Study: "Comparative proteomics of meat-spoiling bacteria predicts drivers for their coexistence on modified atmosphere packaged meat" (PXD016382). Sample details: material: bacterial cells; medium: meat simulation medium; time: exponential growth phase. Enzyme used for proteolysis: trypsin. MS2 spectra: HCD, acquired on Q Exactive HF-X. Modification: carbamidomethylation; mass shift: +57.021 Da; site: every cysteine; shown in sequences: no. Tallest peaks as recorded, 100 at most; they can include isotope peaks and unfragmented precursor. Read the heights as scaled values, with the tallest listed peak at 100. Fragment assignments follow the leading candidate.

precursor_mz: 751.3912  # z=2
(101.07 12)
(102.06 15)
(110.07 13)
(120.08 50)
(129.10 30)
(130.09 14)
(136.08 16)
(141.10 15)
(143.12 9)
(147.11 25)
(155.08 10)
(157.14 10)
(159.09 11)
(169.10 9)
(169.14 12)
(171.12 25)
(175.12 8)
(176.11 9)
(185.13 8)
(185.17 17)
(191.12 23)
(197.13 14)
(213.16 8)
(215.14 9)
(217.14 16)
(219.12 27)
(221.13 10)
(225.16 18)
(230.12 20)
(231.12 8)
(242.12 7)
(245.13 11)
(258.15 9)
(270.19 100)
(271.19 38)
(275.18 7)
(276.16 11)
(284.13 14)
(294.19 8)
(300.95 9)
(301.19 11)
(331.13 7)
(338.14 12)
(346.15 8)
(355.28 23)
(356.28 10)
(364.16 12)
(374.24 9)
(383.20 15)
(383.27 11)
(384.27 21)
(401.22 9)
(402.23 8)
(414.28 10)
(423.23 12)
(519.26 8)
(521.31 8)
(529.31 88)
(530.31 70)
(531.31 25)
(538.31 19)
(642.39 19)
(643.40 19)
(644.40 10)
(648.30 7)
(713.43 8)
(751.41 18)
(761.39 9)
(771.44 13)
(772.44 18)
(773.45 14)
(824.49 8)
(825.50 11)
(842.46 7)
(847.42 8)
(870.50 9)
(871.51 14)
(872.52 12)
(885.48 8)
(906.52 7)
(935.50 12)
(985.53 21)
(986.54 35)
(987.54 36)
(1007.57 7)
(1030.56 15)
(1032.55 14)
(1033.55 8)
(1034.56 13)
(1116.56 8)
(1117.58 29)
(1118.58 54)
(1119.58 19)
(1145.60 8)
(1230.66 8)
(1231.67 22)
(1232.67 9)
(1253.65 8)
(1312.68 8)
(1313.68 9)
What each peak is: y1 +K 147.11, y2 +E 276.16, y7 906.52, y8 +T 1007.57, y10 +DM 1253.65, b3 +FTD 364.16, y1-18 129.10, y1-17 130.09, y2-18 258.15, b3-18 346.15, a2 221.13, imm Q 101.07, imm E 102.06, imm F 120.08, imm Y 136.08
Top candidate: FTDMTYLLQLEK
Probability correct: 0.90
Formula: C69H108N14O21S
Calculated mass: 1500.7534 Da
Precursor mass error: +9.6 ppm
Share of listed intensity explained: 14%
Bond coverage: 6 of 11
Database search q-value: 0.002
Taxon: Brochothrix thermosphacta
Neutral mass: 1500.768 Da
Order not shown by the fragments: F1-T2, Y6-L10
Probably co-isolated: LGVIMDVELPGVEK/2 at m/z 749.92, with b2 171.12, b3 270.19, b4 383.27, y5 529.31, y7 771.44, y8 870.50, y9 985.53, y10 1116.56